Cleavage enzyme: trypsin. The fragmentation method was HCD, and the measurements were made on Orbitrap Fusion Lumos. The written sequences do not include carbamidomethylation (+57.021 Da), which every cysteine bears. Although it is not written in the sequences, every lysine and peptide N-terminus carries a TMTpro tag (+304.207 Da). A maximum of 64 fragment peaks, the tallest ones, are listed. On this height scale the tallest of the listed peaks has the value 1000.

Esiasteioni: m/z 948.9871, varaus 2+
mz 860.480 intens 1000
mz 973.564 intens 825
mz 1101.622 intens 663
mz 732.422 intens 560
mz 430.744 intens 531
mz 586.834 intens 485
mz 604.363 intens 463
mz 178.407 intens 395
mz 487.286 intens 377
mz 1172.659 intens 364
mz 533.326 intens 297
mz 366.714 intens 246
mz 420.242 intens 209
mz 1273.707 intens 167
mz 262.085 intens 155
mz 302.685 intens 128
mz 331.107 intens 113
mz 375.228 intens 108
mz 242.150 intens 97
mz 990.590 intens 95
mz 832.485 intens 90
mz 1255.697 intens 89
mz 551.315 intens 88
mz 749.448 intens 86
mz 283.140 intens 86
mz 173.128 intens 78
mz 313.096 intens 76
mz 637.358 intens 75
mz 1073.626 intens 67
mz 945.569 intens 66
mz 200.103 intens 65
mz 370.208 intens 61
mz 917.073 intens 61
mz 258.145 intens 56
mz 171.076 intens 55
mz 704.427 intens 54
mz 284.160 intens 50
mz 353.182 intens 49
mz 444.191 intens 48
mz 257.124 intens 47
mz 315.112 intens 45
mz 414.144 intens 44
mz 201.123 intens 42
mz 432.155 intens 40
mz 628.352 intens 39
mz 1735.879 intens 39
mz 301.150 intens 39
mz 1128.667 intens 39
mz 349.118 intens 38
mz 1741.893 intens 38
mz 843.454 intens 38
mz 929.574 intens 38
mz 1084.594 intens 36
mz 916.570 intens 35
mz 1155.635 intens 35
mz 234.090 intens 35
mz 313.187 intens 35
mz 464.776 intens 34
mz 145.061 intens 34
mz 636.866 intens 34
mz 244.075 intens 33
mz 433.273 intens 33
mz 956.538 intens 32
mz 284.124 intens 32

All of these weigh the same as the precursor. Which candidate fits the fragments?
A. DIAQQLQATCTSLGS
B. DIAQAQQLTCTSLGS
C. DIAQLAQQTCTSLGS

A, namely DIAQQLQATCTSLGS. Matched b and y ion counts: 9 for A, 6 for B and 6 for C.

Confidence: confident
Peak identities: [(420.242, "b1 +D"), (533.326, "b2 +I"), (604.363, "b3 +A"), (732.422, "b4 +Q"), (860.480, "b5 +Q"), (973.564, "b6 +L"), (1101.622, "b7 +Q"), (1172.659, "b8 +A"), (1273.707, "b9 +T"), (145.061, "y2-H2O"), (258.145, "y3-H2O"), (843.454, "b5-NH3"), (956.538, "b6-NH3"), (1084.594, "b7-NH3"), (1155.635, "b8-NH3"), (1255.697, "b9-H2O"), (704.427, "a4"), (832.485, "a5"), (945.569, "a6"), (1073.626, "a7"), (173.128, "internal SL-CO"), (200.103, "internal AQ"), (201.123, "internal SL"), (234.090, "internal TC-CO"), (242.150, "internal QL"), (244.075, "internal TC-H2O"), (257.124, "internal QQ"), (262.085, "internal TC"), (283.140, "internal QAT-H2O"), (301.150, "internal QAT"), (313.187, "internal IAQ"), (331.107, "internal CTS-H2O"), (349.118, "internal CTS"), (370.208, "internal QQL")]